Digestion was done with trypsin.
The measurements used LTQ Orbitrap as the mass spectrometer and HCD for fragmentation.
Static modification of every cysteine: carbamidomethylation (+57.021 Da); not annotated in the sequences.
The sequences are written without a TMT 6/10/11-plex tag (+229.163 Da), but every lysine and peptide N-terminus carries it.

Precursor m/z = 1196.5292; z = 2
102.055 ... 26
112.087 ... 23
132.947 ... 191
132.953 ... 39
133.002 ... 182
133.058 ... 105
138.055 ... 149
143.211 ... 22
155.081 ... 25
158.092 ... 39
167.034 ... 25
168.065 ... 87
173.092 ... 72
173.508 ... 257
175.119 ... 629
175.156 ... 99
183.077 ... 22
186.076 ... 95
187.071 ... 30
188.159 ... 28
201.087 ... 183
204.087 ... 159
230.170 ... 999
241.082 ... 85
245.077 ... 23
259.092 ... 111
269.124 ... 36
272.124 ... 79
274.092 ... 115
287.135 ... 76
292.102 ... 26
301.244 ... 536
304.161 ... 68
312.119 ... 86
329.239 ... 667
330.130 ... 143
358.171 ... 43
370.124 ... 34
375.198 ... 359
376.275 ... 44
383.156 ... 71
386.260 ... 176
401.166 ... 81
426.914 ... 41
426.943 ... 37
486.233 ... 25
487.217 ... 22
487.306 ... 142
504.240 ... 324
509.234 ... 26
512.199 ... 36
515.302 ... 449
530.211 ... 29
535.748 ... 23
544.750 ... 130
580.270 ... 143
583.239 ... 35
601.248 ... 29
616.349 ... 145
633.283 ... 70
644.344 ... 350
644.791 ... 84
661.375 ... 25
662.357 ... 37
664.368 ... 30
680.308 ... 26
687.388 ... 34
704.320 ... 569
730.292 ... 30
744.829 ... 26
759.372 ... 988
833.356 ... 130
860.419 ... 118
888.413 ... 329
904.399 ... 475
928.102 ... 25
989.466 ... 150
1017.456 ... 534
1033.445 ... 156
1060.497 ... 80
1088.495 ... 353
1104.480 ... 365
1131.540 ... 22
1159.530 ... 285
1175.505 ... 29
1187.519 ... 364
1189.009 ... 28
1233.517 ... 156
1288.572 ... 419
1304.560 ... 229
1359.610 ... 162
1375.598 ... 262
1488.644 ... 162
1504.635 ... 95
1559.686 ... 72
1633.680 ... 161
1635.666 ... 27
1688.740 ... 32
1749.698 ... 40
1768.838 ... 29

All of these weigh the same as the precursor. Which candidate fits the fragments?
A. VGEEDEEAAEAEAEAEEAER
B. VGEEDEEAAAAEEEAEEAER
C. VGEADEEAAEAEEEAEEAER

A
Tally of matched b and y ions: 29 for A, 23 for B and 12 for C.

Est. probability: 99%
Assignments:
  230.170 intact tag
  759.372 b5
  329.239 b1
  175.119 y1
  704.320 y6
  301.244 a1
  1017.456 b7
  904.399 y8
  515.302 b3
  1288.572 b10
  1104.480 y10
  1187.519 precursor-H2O²⁺
  375.198 y3
  1088.495 b8
  644.344 b4
  888.413 b6
  504.240 y4
  1159.530 b9
  1375.598 y13
  1304.560 y12
  201.087 internal EA
  386.260 b2
  1359.610 b11
  1488.644 b12
  1633.680 y15
  1233.517 y11
  1033.445 y9
  989.466 a7
  616.349 a4
  330.130 internal EEA
  487.306 a3
  833.356 y7
  860.419 a6
  259.092 internal EE
  1504.635 y14
  312.119 internal EEA-H2O
  241.082 internal EE-H2O
  401.166 internal EEAA
  1060.497 a8
  272.124 internal EAA
  287.135 y2-NH3
  173.092 internal EA-CO
  1559.686 b13
  633.283 y5
  304.161 y2
  358.171 y3-NH3
  158.092 y1-NH3
  1688.740 b14
  187.071 internal GE
  102.055 imm E
  486.233 y4-H2O
  245.077 internal ED
  112.087 imm R-NH3
  487.217 y4-NH3
  1131.540 a9
  183.077 internal EA-H2O